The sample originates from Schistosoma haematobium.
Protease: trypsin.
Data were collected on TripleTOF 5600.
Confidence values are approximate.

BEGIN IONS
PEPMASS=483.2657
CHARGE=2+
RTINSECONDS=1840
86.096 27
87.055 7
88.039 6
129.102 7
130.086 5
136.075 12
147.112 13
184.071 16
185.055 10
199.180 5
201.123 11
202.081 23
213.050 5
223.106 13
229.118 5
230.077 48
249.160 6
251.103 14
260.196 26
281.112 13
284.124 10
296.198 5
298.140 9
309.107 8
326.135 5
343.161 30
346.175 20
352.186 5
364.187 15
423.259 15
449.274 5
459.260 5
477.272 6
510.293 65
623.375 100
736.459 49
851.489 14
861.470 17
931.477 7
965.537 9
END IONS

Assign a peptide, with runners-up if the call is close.
NDIISYLK
How sure: 99%

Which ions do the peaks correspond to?
86.096: immonium L/I; 87.055: a1; 88.039: immonium D; 129.102: y1-H2O; 130.086: y1-NH3; 136.075: immonium Y; 147.112: y1; 201.123: internal-IS; 202.081: a2; 213.050: b2-NH3; 223.106: internal-SY-CO; 229.118: internal-DI; 230.077: b2; 251.103: internal-SY; 260.196: y2; 326.135: b3-NH3; 343.161: b3; 346.175: internal-ISY-H2O; 364.187: internal-ISY; 423.259: y3; 477.272: internal-IISY; 510.293: y4; 623.375: y5; 736.459: y6; 851.489: y7

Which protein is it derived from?
Cytochrome c (MS3_00011172, A0A095AIQ5), residues 97 to 104.

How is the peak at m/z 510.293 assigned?
You are looking at y4 at m/z 510.293, which corresponds to the last 4 residues (SYLK), charge 1+.